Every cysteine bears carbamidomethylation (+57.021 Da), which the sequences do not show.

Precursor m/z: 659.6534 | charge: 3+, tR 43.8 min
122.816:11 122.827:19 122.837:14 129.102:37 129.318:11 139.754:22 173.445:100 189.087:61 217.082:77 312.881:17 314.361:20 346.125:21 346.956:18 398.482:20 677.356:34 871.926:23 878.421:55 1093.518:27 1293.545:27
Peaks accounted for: 677.356: y6; 878.421: y8; 1093.518: y11; 217.082: b2; 346.125: b3; 129.102: y1-H2O; 871.926: y17-H2O 2+; 189.087: a2
Best candidate: SEEPLKAEGSASNSNSELK, 90%
PTMs: none; Calculated monoisotopic mass: 1975.9334 Da; Backbone bonds with an ion: 5 of 18; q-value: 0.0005; Protein: Lysine-specific demethylase 3B (Kdm3b, Q6ZPY7); Observed mass: 1975.938 Da

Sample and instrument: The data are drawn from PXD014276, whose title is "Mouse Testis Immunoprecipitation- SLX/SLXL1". Sample from Mus musculus. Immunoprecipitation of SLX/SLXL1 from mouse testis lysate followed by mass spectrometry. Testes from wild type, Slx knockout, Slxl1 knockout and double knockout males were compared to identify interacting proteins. Conditions of this sample: material: testis lysate; treatment: SLX/SLXL1 antibody immunoprecipitation. Enzyme used for proteolysis: trypsin. Fragmentation mode: HCD.